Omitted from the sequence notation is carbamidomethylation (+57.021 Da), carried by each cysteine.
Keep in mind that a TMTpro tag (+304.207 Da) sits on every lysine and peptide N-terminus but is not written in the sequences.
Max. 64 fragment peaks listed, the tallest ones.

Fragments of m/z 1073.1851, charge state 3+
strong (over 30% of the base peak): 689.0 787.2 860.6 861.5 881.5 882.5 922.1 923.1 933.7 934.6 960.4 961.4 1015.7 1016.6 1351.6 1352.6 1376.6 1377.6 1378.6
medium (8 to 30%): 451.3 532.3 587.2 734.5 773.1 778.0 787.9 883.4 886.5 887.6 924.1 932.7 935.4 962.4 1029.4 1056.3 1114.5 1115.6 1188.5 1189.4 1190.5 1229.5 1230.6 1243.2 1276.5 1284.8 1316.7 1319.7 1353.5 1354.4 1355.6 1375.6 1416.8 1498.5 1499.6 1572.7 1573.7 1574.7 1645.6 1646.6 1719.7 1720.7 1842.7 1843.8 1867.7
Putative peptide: LNPQEEVDM[Oxidation]PVFFYIDPEFAEDPR
Probability: 0.99
Modified residues: oxidation on M9; Elemental formula: C141[13C]7H214N30[15N]2O46S; Precursor mass error: +1.5 ppm; Matched intensity: 45%; Bonds covered: 11 of 23; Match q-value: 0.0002; Protein: Cytochrome c oxidase assembly protein COX11, mitochondrial (COX11, Q9Y6N1); Protein positions: 225-248; Protein's organism: Homo sapiens; Neutral mass: 3216.533 Da; Order taken from the database: L1-N2, P3-E5, E6-V7, P10-V11, I15-D16, P17-F19, A20-R24
Annotated peaks:
532.3 → b2
587.2 → y5
689.0 → b9++
860.6 → b12++
886.5 → b5
933.7 → b13++
960.4 → y8
961.4 → y8 isotope
1015.7 → b14++
1114.5 → b7
1115.6 → b7 isotope
1188.5 → y10
1229.5 → b8
1230.6 → b8 isotope
1351.6 → y11
1376.6 → b9
1377.6 → b9 isotope
1498.5 → y12
1572.7 → b11
1573.7 → b11 isotope
1645.6 → y13
1646.6 → y13 isotope

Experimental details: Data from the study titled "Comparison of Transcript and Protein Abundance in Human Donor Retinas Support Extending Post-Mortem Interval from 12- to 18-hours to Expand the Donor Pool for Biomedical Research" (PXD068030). The sample comes from Homo sapiens. Sample details: material: retina (macular punch inferior to fovea); mixed in multiplex: post-mortem interval 12 h and 18 h, 7 donors; fraction: high pH fraction 21% acetonitrile. Protease for the digest: trypsin. Instrument used: Orbitrap Eclipse. Fragmentation used: CID. Expect fragment mass errors of up to 0.5 m/z.